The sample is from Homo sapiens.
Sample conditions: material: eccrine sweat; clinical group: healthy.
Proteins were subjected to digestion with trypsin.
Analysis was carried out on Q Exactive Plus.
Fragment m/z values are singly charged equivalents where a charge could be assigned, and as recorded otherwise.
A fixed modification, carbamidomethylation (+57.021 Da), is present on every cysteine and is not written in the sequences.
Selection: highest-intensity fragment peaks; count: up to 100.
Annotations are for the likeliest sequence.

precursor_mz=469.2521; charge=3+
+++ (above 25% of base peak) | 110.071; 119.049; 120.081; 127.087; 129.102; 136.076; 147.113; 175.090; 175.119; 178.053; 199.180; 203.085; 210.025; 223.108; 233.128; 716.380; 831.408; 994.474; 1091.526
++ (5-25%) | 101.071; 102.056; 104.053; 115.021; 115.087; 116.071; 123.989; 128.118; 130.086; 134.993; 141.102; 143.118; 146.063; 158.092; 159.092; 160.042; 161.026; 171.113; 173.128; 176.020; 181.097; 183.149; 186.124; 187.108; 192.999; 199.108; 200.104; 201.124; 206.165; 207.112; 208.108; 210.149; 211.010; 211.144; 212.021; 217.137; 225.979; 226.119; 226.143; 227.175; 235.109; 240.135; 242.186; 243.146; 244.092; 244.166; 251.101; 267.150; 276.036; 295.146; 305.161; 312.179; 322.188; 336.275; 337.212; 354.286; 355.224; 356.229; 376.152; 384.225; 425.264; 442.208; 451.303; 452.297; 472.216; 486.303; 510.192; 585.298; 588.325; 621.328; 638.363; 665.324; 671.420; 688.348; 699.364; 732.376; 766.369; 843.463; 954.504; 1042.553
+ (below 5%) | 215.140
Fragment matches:
147.113 → y1
843.463 → y6
1042.553 → y8
201.124 → b2
129.102 → y1-18
130.086 → y1-17
242.186 → y2-18
954.504 → y7-17
173.128 → a2
101.071 → immonium Q
102.056 → immonium E
136.076 → immonium Y
Proposed sequence: ISYAQYEKYLK (high)
Mods: none; Theoretical neutral mass: 1404.7289 Da; Mass error: +3.9 ppm; Share of listed intensity explained: 17%; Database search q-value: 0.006; Organism: Homo sapiens; Precursor neutral mass: 1404.734 Da; Residues the ladder does not order: I1-S2, A4-Q5, Y6-L10